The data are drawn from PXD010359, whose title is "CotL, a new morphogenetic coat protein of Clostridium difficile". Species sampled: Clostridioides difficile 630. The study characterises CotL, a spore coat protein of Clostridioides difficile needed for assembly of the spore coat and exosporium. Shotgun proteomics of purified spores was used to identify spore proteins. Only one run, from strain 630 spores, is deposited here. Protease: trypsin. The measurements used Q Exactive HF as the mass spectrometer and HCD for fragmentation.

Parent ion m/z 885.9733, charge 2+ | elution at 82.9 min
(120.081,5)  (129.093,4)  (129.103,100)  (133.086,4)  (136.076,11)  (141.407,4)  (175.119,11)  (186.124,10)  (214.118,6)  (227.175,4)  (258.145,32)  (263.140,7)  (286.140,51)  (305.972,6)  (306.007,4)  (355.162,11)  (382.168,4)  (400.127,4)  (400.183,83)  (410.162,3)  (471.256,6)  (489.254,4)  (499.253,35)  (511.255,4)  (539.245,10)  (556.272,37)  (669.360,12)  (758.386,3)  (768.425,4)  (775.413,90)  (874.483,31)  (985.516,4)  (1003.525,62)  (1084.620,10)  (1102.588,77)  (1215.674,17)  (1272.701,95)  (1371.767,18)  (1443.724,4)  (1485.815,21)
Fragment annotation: 175.119 -> y1; 775.413 -> y7; 874.483 -> y8; 1003.525 -> y9; 1102.588 -> y10; 1215.674 -> y11; 1272.701 -> y12; 1371.767 -> y13; 1485.815 -> y14; 286.140 -> b2; 400.183 -> b3; 499.253 -> b4; 556.272 -> b5; 669.360 -> b6; 768.425 -> b7; 758.386 -> y7-NH3; 985.516 -> y9-H2O; 539.245 -> b5-NH3; 129.103 -> a1; 258.145 -> a2; 471.256 -> a4; 186.124 -> internal NV-CO; 214.118 -> internal NV
Rank 1: [Carbamidomethyl]-VENVGLVEVPMGTTLR
How sure: 65%
Next best: VE[Carbamidomethyl]NVGLVEVPMGTTLR (5%); anything else (30%)
Observed mass: 1769.932 Da